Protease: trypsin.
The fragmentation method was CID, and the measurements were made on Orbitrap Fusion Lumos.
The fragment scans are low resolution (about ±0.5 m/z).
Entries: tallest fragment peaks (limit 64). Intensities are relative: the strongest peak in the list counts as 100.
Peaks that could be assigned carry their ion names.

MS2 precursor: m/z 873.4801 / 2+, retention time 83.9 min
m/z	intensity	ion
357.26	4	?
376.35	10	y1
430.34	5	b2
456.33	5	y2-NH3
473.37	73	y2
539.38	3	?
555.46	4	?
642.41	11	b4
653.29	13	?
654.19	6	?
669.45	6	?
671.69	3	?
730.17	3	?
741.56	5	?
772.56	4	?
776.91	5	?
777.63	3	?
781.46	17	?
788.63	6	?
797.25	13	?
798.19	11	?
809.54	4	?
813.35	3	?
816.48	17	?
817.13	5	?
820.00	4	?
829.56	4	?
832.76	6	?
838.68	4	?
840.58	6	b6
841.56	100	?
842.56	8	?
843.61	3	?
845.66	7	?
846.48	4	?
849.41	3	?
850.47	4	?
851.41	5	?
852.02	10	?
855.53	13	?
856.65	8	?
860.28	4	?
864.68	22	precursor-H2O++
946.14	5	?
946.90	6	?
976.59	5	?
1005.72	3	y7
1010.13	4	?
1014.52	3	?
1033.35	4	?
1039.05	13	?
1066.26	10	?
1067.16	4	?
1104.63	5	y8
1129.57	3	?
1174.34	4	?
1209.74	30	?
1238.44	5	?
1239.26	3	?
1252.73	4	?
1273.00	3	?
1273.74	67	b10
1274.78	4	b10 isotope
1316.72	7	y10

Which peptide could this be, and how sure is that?
(+229.16)-SLPDVVM(+15.99)NGDPK(+229.16) (prob. 99%)

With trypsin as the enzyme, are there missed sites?
No missed sites.

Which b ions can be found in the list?
b2, b4, b6 and b10.

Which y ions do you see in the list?
y1, y2, y7, y8 and y10.